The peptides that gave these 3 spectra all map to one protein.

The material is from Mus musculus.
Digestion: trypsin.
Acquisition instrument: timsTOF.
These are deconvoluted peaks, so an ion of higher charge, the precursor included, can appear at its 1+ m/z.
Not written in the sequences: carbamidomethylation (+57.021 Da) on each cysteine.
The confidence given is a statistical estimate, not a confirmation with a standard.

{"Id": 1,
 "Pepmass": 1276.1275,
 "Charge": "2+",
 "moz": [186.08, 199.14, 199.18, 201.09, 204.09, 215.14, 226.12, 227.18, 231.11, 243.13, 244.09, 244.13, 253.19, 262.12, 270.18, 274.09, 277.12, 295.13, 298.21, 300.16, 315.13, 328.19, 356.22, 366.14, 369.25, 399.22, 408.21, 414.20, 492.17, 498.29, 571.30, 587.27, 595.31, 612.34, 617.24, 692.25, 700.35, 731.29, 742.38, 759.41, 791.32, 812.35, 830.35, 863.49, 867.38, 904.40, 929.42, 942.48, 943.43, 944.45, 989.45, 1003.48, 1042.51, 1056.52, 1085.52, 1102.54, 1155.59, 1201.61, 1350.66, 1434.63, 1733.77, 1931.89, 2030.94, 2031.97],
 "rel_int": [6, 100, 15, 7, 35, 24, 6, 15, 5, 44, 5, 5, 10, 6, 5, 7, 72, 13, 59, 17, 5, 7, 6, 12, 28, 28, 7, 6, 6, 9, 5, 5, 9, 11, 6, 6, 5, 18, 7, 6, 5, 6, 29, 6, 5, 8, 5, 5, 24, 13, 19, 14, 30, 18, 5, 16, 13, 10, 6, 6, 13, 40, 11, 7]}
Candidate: VVVAENFDDIVNEEDKDVLIEF
Confidence: almost certain
Fragment assignments: 199.14 -> b2+, 277.12 -> y2-H2O+, 298.21 -> b3+, 243.13 -> internal IE, 1931.89 -> b17+, 399.22 -> internal VVAE, 369.25 -> b4+, 215.14 -> internal IE-CO, 989.45 -> b9+, 300.16 -> internal VAE, 1102.54 -> b10+, 199.18 -> internal LI-CO, 227.18 -> internal LI, 295.13 -> y2+, 2030.94 -> b18+, 612.34 -> b6+, 1201.61 -> b11+, 498.29 -> b5+, 595.31 -> b6-NH3+, 201.09 -> internal AE, 328.19 -> internal DIV, 742.38 -> b7-NH3+, 408.21 -> y3+, 863.49 -> y7+, 492.17 -> internal NFDD, 1350.66 -> y11+, 356.22 -> internal LIE, 414.20 -> internal VAEN, 759.41 -> b7+, 262.12 -> internal NF, 1085.52 -> b10-NH3+, 270.18 -> internal VVA, 244.13 -> internal DK, 315.13 -> internal AEN, 244.09 -> internal EN

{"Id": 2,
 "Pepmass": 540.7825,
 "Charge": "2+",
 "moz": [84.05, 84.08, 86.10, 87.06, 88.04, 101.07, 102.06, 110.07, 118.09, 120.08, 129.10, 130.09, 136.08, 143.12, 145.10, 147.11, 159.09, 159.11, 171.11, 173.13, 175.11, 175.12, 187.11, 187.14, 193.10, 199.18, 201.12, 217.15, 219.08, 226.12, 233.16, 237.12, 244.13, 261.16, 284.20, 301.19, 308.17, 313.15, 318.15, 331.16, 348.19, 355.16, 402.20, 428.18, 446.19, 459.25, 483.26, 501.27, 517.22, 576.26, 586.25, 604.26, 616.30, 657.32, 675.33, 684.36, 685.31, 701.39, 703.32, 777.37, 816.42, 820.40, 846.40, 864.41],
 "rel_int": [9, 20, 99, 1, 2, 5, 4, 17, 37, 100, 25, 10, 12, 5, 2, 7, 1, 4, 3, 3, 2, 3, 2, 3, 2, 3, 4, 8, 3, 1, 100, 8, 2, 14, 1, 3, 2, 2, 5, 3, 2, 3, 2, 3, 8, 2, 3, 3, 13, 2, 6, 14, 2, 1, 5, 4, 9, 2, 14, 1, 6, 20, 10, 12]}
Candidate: FISDKDASVV
Confidence: highly likely
Fragment assignments: 120.08 -> imm. F, 233.16 -> a2+, 86.10 -> imm. L/I, 118.09 -> y1+, 84.08 -> imm. K-NH3, 820.40 -> y8+, 261.16 -> b2+, 864.41 -> b8+, 846.40 -> b8-H2O+, 446.19 -> internal SDKD, 217.15 -> y2+, 201.12 -> internal IS, 159.11 -> internal SV-CO, 173.13 -> internal IS-CO, 331.16 -> internal SDK, 244.13 -> internal DK, 187.11 -> internal SV, 402.20 -> y8-NH3++, 313.15 -> internal SDK-H2O, 88.04 -> imm. D, 348.19 -> b3+, 777.37 -> b7+

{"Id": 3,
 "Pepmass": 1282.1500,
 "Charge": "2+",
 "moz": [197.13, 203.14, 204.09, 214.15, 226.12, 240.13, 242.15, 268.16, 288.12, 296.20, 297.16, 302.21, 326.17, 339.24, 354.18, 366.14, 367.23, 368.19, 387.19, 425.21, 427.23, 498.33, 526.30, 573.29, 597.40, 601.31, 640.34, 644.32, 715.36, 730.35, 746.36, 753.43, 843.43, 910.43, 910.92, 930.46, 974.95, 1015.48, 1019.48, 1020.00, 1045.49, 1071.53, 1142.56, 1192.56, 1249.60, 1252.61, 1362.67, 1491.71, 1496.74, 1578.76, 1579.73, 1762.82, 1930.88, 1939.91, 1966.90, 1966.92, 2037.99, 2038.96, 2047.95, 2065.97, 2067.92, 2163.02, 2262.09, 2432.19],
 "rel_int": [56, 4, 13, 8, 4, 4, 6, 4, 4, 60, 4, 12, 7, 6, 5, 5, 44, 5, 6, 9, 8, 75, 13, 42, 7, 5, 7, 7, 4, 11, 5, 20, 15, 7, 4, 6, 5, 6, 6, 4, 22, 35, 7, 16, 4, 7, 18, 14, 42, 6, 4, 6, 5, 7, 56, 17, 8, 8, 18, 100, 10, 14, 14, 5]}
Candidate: KTFSHELSDFGLESTTGEVPVVAI
Confidence: almost certain
Fragment assignments: 2065.97 -> b19+, 498.33 -> y5+, 296.20 -> internal VPV, 1966.90 -> b18+, 197.13 -> internal VP, 367.23 -> internal PVVA, 1045.49 -> b9+, 1362.67 -> b12+, 2047.95 -> b19-H2O+, 1192.56 -> b10+, 843.43 -> b7+, 1491.71 -> b13+, 2163.02 -> b20+, 2262.09 -> b21+, 302.21 -> y3+, 730.35 -> b6+, 326.17 -> internal EVP, 910.43 -> b17-H2O++, 597.40 -> y6+, 387.19 -> internal GLES, 1762.82 -> b16-H2O+, 930.46 -> b8+, 1578.76 -> b14+, 746.36 -> b13++, 974.95 -> b18-H2O++, 2432.19 -> b23+, 601.31 -> b5+, 288.12 -> internal TGE, 1249.60 -> b11+, 910.92 -> b17-NH3++, 203.14 -> y2+

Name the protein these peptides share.
Protein disulfide-isomerase A3 (Pdia3, P27773).

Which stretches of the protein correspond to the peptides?
FISDKDASVV (148-157), KTFSHELSDFGLESTTGEVPVVAI (305-328), VVVAENFDDIVNEEDKDVLIEF (380-401).

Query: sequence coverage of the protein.
Out of 505 residues, 56; that is 11%.